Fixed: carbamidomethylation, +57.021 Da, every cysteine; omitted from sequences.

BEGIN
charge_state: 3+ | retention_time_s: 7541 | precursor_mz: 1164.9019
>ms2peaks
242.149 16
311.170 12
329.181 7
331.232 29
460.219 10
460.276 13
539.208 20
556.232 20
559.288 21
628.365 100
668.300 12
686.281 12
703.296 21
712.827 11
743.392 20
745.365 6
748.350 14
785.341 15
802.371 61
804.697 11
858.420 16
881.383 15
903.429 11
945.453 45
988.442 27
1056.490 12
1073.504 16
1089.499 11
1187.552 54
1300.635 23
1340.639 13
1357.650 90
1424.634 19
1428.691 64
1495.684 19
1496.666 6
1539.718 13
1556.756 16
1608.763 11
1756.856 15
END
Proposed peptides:
#1 QDPSGAFVWTTYAALQSLQAGLNQSDDPAEIAK (confident, 99%)
Formula: C154H234N40O53 | Mass error: -0.2 ppm | Matched intensity: 91% | Backbone bonds with an ion: 21 of 32 | Precursor neutral mass: 3491.684 Da
Peak identities:
- 331.232: y3
- 460.276: y4
- 628.365: y6
- 743.392: y7
- 858.420: y8
- 945.453: y9
- 1073.504: y10
- 1187.552: y11
- 1300.635: y12
- 1357.650: y13
- 1428.691: y14
- 1556.756: y15
- 1756.856: y17
- 556.232: b6
- 703.296: b7
- 802.371: b8
- 988.442: b9
- 1089.499: b10
- 1424.634: b13
- 1495.684: b14
- 1608.763: b15
- 1056.490: y10-NH3
- 1340.639: y13-NH3
- 1539.718: y15-NH3
- 539.208: b6-NH3
- 686.281: b7-NH3
- 785.341: b8-NH3
- 242.149: internal LQ
- 311.170: internal LQS-H2O
- 329.181: internal LQS
- 460.219: internal PSGAF
- 559.288: internal PSGAFV

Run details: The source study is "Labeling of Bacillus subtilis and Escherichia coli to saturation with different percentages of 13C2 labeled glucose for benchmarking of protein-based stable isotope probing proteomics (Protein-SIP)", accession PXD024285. Species listed for the study: Escherichia coli and Bacillus subtilis subsp. subtilis 6051-HGW. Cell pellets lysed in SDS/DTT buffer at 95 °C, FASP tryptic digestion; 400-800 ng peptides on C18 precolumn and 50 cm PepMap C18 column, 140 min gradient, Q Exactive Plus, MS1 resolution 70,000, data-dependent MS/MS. Conditions of this sample: strain: K12; material: cells; medium: M9 minimal medium with glucose; treatment: glucose-2-13C labeling; dose: 0% 13C2 glucose (natural abundance). Digestion enzyme: trypsin. Mass spectrometer: Q Exactive Plus. Fragmentation method: HCD.